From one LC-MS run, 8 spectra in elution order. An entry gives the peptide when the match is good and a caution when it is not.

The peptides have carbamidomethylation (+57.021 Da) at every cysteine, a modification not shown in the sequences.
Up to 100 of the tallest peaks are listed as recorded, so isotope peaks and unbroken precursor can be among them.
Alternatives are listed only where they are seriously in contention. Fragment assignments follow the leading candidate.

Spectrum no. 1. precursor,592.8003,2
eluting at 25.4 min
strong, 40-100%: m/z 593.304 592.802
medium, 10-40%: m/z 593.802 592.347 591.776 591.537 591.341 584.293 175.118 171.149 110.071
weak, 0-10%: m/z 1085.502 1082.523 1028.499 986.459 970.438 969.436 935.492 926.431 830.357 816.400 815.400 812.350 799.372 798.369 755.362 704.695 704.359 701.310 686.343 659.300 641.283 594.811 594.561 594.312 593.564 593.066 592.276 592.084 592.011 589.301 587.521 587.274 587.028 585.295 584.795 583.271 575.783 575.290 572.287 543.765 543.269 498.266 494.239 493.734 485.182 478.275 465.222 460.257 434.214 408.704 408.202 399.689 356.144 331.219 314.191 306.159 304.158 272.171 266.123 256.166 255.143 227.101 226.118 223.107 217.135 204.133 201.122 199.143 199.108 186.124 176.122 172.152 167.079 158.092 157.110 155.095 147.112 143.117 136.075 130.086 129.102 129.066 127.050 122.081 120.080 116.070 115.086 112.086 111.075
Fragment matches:
112.086 → imm R-NH3
158.092 → y1-NH3
171.149 → a2
172.152 → a2 iso1
175.118 → y1
176.122 → y1 iso1
199.108 → PE-CO internal
199.143 → b2
227.101 → PE internal
256.166 → b3
314.191 → y2-NH3
331.219 → y2
356.144 → PEE internal
399.689 → y6-NH3++
408.202 → y6++
408.704 → y6++ iso1
460.257 → y3
465.222 → y7++
493.734 → y8++
494.239 → y8++ iso1
543.269 → y9++
543.765 → y9++ iso1
584.293 → prec-NH3++
584.795 → prec-NH3++ iso1
585.295 → prec-NH3++ iso2
589.301 → y4
592.802 → prec++
593.304 → prec++ iso1
593.802 → prec++ iso2
641.283 → PEEER internal
701.310 → y5-NH3
798.369 → y6-NH3
799.372 → y6-NH3 iso1
815.400 → y6
816.400 → y6 iso1
969.436 → y8-NH3
970.438 → y8-NH3 iso1
986.459 → y8
Peptide candidates:
- VVGNPEEERR (confidence 0.99)
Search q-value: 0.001 | Source protein: SWI/SNF-related matrix-associated actin-dependent regulator of chromatin subfamily D member 1 (SMARCD1, Q96GM5) | Precursor neutral mass: 1183.586 Da | Order not fixed by the main ion series: P5-E6

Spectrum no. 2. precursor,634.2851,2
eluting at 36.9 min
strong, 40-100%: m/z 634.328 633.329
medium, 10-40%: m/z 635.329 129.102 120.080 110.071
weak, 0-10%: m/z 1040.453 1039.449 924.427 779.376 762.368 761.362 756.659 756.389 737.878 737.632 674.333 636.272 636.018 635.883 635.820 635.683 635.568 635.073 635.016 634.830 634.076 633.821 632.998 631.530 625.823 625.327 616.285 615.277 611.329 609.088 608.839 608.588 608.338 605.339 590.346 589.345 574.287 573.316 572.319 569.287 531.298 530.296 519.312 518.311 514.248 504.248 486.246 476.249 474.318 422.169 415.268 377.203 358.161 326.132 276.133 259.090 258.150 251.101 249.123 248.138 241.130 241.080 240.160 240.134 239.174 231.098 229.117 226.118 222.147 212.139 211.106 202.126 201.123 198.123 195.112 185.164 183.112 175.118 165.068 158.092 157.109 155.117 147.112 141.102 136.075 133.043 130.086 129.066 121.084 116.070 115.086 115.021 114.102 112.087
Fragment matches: -
Peptide candidates: no confident match
Precursor neutral mass: 1266.556 Da

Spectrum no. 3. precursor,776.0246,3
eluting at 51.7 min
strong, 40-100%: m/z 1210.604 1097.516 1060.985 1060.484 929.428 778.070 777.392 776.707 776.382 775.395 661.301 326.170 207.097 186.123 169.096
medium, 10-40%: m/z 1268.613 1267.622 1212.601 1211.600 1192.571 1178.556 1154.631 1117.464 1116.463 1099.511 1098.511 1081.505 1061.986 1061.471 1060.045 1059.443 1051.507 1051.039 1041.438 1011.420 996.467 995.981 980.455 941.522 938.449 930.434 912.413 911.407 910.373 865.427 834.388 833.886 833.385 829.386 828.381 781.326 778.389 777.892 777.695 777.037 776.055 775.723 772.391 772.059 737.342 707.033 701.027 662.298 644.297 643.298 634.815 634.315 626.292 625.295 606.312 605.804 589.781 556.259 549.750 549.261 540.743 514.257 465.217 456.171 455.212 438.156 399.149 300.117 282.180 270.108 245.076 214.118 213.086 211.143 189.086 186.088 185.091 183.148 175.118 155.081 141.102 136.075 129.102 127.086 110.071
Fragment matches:
127.086 → GP-CO internal
141.102 → PA-CO internal
155.081 → GP internal
169.096 → PA internal
183.148 → PL-CO internal
185.091 → PD-CO internal
186.088 → NA internal
189.086 → y2-H2O
207.097 → y2
211.143 → PL internal
213.086 → PD internal
245.076 → DE internal
270.108 → GPD internal
282.180 → PAI internal
326.170 → PLD internal
399.149 → PDGE internal
455.212 → EPLD internal
465.217 → b9++
514.257 → b5
540.743 → b11-NH3++
549.261 → b11++
556.259 → PLDET internal
605.804 → b12++
625.295 → b6-H2O
634.315 → b13++
634.815 → b13++ iso1
643.298 → b6
644.297 → b6 iso1
661.301 → y6
662.298 → y6 iso1
828.381 → b8
829.386 → b8 iso1
833.385 → b17++
833.886 → b17++ iso1
834.388 → b17++ iso2
929.428 → b9
930.434 → b9 iso1
938.449 → b19++
1041.438 → y10-H2O
1059.443 → y10
1060.484 → b21++
1060.985 → b21++ iso1
1097.516 → b11
1098.511 → b11 iso1
1099.511 → b11 iso2
1116.463 → y11
1117.464 → y11 iso1
1210.604 → b12
1211.600 → b12 iso1
1212.601 → b12 iso2
1267.622 → b13
Peptide candidates:
- KAENAEGQTPAIGPDGEPLDETS (confidence 0.99)
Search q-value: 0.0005 | Source protein: SWI/SNF-related matrix-associated actin-dependent regulator of chromatin subfamily A member 4 (SMARCA4, P51532) | Precursor neutral mass: 2325.052 Da | Order not fixed by the main ion series: K1-A5, G7-Q8, P10-A11, P14-E17, P18-L19, D20-E21, T22-S23

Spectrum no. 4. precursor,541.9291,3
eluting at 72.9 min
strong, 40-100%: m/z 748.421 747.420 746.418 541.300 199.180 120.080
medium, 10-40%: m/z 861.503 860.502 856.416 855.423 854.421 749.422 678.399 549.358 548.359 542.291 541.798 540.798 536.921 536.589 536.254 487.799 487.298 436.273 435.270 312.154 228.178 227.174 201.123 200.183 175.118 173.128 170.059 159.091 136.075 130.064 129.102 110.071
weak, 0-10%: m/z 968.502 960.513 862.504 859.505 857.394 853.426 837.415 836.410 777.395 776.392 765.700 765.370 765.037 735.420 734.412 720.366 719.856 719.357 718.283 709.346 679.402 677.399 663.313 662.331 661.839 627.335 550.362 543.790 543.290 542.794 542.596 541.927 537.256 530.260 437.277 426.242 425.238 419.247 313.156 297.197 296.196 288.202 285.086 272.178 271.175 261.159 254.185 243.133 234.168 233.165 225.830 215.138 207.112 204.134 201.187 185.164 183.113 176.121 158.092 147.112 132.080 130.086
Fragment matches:
110.071 → imm H
120.080 → imm F
129.102 → y1-H2O
130.086 → y1-NH3
136.075 → imm Y
147.112 → y1
159.091 → imm W
536.254 → prec-NH3+++
536.589 → prec-NH3+++ iso1
536.921 → prec-NH3+++ iso2
537.256 → prec-NH3+++ iso3
541.927 → prec+++
661.839 → y11++
663.313 → y5
718.283 → b6-NH3
719.357 → y12++
719.856 → y12++ iso1
776.392 → y6
777.395 → y6 iso1
960.513 → y8
Peptide candidates:
- WDSFQAILDHTYK (confidence 0.95)
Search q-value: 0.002 | Source protein: Actin-like protein 6A (ACTL6A, O96019) | Precursor neutral mass: 1622.765 Da | Order not fixed by the main ion series: S3-Q5, A6-I7, D9-Y12

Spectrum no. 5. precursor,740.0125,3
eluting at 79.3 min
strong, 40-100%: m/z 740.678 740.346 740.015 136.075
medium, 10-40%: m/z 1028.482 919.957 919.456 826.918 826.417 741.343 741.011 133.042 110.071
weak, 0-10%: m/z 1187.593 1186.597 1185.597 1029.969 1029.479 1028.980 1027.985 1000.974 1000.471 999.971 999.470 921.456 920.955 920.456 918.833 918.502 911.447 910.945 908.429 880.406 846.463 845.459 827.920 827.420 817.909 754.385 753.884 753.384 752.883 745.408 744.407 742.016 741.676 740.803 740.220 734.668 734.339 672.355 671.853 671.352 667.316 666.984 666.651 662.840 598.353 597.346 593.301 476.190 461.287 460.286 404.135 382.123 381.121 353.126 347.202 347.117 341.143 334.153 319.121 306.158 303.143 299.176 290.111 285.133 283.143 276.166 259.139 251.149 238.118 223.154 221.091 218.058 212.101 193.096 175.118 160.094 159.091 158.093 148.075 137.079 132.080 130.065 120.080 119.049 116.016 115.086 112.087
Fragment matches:
110.071 → imm H
112.087 → imm R-NH3
120.080 → imm F
133.042 → imm C(cam)
136.075 → imm Y
137.079 → imm Y iso1
158.093 → y1-NH3
159.091 → imm W
160.094 → imm W iso1
175.118 → y1
193.096 → a2
212.101 → PN internal
218.058 → GC internal
221.091 → b2
223.154 → HL-CO internal
251.149 → HL internal
259.139 → y2-NH3
276.166 → y2
285.133 → FH internal
299.176 → y5++
306.158 → WF-CO internal
319.121 → CW-CO internal
334.153 → WF internal
341.143 → PNE internal
347.117 → CW internal
347.202 → y3
353.126 → a3
381.121 → b3
382.123 → b3 iso1
404.135 → GCW internal
460.286 → y4
461.287 → y4 iso1
593.301 → y10++
597.346 → y5
598.353 → y5 iso1
662.840 → y11-NH3++
666.651 → y15+++
666.984 → y15+++ iso1
667.316 → y15+++ iso2
671.352 → y11++
671.853 → y11++ iso1
672.355 → y11++ iso2
734.339 → prec-NH3+++
734.668 → prec-NH3+++ iso1
740.015 → prec+++
740.346 → prec+++ iso1
740.678 → prec+++ iso2
741.011 → prec+++ iso3
744.407 → y6
745.408 → y6 iso1
752.883 → y12++
753.384 → y12++ iso1
753.884 → y12++ iso2
754.385 → y12++ iso3
817.909 → y13-NH3++
826.417 → y13++
826.918 → y13++ iso1
827.420 → y13++ iso2
827.920 → y13++ iso3
845.459 → y7
846.463 → y7 iso1
910.945 → y14-NH3++
911.447 → y14-NH3++ iso1
919.456 → y14++
919.957 → y14++ iso1
920.456 → y14++ iso2
920.955 → y14++ iso3
999.470 → y15++
999.971 → y15++ iso1
1000.471 → y15++ iso2
1000.974 → y15++ iso3
1027.985 → y16++
1028.482 → y16++ iso1
1028.980 → y16++ iso2
1029.479 → y16++ iso3
1185.597 → y10
1186.597 → y10 iso1
1187.593 → y10 iso2
Peptide candidates:
- YGCWFYRPNETFHLATR (confidence 0.99)
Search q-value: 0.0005 | Source protein: Protein polybromo-1 (PBRM1, Q86U86) | Precursor neutral mass: 2217.016 Da | Order not fixed by the main ion series: P8-E10

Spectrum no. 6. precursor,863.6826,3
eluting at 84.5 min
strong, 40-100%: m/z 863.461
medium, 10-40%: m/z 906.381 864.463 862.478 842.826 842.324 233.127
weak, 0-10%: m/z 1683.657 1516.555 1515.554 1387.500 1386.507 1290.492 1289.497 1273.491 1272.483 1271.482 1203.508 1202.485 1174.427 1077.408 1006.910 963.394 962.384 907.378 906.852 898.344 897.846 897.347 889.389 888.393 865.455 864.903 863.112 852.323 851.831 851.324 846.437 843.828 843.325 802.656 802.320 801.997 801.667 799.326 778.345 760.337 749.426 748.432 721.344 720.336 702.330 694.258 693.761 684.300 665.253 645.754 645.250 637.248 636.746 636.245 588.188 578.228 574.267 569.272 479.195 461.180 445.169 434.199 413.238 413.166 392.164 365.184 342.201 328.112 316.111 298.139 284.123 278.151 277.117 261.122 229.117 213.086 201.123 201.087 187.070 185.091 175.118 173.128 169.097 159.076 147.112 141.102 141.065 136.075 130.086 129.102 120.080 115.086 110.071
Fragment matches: -
Peptide candidates: not identified
Precursor neutral mass: 2588.026 Da

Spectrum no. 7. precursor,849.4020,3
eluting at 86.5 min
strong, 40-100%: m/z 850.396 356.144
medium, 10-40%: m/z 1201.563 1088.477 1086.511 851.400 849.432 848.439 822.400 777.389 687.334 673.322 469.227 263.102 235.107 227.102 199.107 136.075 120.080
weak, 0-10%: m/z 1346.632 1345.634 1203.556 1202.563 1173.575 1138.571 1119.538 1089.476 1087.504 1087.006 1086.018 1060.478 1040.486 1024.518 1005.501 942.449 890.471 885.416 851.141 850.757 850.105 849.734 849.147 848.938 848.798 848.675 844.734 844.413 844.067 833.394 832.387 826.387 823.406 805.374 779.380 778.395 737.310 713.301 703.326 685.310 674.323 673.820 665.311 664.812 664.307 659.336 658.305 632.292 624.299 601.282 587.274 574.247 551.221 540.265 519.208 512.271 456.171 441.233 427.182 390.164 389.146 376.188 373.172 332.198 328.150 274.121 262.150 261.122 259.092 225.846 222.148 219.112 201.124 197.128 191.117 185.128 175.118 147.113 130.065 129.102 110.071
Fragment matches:
120.080 → imm F
175.118 → y1
235.107 → a2
262.150 → y2
263.102 → b2
328.150 → PTE internal
376.188 → b3
441.233 → PTEI internal
456.171 → PEND internal
469.227 → EIPE internal
551.221 → y4
601.282 → b10++
664.307 → y5
665.311 → y5 iso1
673.322 → y11++
673.820 → y11++ iso1
674.323 → y11++ iso2
777.389 → y6
778.395 → y6 iso1
885.416 → b15++
890.471 → y7
1005.501 → y8
1060.478 → a9
1086.018 → y18++
1086.511 → y18++ iso1
1087.006 → y18++ iso2
1087.504 → y18++ iso3
1088.477 → b9
1089.476 → b9 iso1
1119.538 → y9
1201.563 → b10
1202.563 → b10 iso1
1203.556 → b10 iso2
1345.634 → y11
1346.632 → y11 iso1
Peptide candidates:
- DFLS[-18.0106]CRPTEIPENDILLCESR (confidence 0.65)
- DFLSCRPT[-18.0106]EIPENDILLCESR (confidence 0.15)
- DFLSCRPTE[-18.0106]IPENDILLCESR (confidence 0.05)
Positional isomers that this scan does not fully resolve.
Source protein: Protein polybromo-1 (PBRM1, Q86U86) | Precursor neutral mass: 2545.184 Da

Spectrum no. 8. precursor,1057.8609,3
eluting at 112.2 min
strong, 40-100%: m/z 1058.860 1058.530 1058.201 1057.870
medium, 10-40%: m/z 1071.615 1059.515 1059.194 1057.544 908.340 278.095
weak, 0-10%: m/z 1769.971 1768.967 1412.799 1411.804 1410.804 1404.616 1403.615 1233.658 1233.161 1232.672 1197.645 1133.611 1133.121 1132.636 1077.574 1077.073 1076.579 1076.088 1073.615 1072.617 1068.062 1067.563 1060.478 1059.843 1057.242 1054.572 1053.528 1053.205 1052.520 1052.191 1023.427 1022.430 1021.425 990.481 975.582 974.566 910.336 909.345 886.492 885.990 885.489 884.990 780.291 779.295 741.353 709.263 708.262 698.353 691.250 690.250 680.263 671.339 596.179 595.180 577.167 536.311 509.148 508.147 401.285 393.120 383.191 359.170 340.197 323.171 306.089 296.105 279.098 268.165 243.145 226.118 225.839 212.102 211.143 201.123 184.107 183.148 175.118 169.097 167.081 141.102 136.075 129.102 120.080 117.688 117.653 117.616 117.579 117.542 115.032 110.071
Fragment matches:
120.080 → imm F
136.075 → imm Y
141.102 → PA-CO internal
169.097 → PA internal
175.118 → y1
183.148 → IP-CO internal
184.107 → PN-CO internal
201.123 → SL internal
211.143 → IP internal
212.102 → PN internal
243.145 → NK internal
268.165 → PAV internal
296.105 → a2
306.089 → b2-H2O
340.197 → PNK internal
359.170 → PNF internal
383.191 → PAVD internal
393.120 → b3-H2O
401.285 → y3
508.147 → b4
509.148 → b4 iso1
536.311 → y9++
577.167 → b5-H2O
595.180 → b5
596.179 → b5 iso1
671.339 → PPLTFD internal
690.250 → b6-H2O
691.250 → b6-H2O iso1
708.262 → b6
709.263 → b6 iso1
779.295 → b7
884.990 → y15++
885.489 → y15++ iso1
885.990 → y15++ iso2
886.492 → y15++ iso3
908.340 → b8
909.345 → b8 iso1
974.566 → y8
1021.425 → b9
1022.430 → b9 iso1
1023.427 → b9 iso2
1067.563 → y19-NH3++
1068.062 → y19-NH3++ iso1
1071.615 → y9
1072.617 → y9 iso1
1073.615 → y9 iso2
1076.088 → y19++
1232.672 → y22++
1403.615 → b13
1404.616 → b13 iso1
1410.804 → y12
1411.804 → y12 iso1
1412.799 → y12 iso2
1768.967 → y15
1769.971 → y15 iso1
Peptide candidates:
- CYSD[-18.0106]SLAEIPAVDPNFPNKPPLTFDIIR (confidence 0.35)
- CYS[-18.0106]DSLAEIPAVDPNFPNKPPLTFDIIR (confidence 0.25)
- CYSDS[-18.0106]LAEIPAVDPNFPNKPPLTFDIIR (confidence 0.20)
Positional isomers that this scan does not fully resolve.
Precursor neutral mass: 3170.561 Da

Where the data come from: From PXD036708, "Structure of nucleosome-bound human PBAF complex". Sample origin: Homo sapiens. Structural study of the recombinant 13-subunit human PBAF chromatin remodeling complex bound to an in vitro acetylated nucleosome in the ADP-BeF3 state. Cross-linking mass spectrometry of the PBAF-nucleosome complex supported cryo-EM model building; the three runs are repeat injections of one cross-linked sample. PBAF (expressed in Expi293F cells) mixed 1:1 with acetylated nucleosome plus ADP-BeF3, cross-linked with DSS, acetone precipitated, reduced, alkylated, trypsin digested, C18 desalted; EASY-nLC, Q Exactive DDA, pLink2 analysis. Sample conditions: strain: Expi293F; material: purified recombinant PBAF complex bound to acetylated nucleosome; treatment: DSS cross-linking with ADP-BeF3. Digested with trypsin. Instrument used: Q Exactive. Fragmentation used: HCD.